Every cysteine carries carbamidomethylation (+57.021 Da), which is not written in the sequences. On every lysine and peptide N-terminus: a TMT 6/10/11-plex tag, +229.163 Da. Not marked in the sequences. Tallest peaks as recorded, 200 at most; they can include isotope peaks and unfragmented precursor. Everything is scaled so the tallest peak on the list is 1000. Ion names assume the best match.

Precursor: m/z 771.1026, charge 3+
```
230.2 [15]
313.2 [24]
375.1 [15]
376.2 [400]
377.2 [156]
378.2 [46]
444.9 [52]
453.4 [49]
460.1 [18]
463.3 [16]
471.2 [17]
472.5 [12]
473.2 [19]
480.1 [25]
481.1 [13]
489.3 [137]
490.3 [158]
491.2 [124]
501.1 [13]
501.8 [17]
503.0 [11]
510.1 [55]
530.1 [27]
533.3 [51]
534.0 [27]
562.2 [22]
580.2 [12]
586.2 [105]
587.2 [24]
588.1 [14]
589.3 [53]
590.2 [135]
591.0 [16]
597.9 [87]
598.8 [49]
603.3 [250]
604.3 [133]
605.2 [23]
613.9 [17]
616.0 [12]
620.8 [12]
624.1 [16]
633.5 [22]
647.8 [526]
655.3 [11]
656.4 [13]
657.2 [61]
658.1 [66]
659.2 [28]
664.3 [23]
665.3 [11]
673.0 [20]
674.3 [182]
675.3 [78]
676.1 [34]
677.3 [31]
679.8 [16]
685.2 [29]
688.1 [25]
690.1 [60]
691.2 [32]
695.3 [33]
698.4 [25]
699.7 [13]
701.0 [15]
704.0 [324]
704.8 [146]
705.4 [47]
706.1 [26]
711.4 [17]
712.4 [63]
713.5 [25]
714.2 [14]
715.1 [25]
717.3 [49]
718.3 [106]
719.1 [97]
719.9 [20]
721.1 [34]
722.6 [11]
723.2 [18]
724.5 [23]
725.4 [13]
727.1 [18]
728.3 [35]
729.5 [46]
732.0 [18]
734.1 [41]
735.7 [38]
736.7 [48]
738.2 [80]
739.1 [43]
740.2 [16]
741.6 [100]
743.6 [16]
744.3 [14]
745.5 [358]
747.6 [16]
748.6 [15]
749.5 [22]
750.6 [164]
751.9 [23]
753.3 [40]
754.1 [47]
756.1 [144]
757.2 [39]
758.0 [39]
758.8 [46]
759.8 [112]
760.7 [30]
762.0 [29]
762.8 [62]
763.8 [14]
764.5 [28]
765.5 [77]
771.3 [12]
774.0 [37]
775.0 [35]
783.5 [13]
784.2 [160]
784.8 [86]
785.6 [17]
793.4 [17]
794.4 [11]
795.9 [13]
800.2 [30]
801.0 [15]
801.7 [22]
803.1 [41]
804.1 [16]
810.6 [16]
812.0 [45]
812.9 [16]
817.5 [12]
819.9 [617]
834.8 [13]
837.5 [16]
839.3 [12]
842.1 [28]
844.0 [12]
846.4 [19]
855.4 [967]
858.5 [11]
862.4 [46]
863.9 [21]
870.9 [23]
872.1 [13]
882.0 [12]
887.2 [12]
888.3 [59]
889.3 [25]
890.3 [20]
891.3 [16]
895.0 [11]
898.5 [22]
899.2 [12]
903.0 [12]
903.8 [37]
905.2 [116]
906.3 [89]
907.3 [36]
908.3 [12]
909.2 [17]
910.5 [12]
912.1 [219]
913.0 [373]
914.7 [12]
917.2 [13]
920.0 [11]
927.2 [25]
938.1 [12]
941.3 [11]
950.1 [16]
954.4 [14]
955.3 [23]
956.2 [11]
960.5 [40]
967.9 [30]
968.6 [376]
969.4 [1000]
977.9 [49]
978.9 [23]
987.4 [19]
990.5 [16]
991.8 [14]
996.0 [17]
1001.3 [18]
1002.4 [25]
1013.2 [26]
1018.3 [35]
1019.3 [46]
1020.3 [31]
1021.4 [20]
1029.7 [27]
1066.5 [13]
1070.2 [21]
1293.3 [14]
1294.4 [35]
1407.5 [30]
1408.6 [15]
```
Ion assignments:
y1 376.2
y2 489.3
y3 603.3
y4 674.3
y5 745.5
y6 905.2
b2 480.1
b8++ 597.9
b9++ 647.8
b10++ 704.0
b11++ 784.2
b12++ 819.9
b13++ 855.4
b14++ 912.1
b15++ 968.6
y3-NH3 586.2
y3-NH3 iso1 587.2
y3 iso1 604.3
y4 iso1 675.3
ID: HLPLPYDEVICAANLK [confident]
Molecular formula: C100[13C]8H173N23[15N]2O28S; Monoisotopic mass: 2310.2812 Da; Bond coverage: 9 of 15; Protein's organism: Mus musculus; Observed mass: 2310.286 Da; Stretches of unproven order: H1-L2, P3-E8

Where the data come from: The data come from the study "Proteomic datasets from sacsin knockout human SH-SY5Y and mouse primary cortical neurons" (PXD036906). The analysed material came from Mus musculus. The proteins had been digested by trypsin. MS/MS fragmentation: CID. The fragment scans are low resolution (about ±0.5 m/z).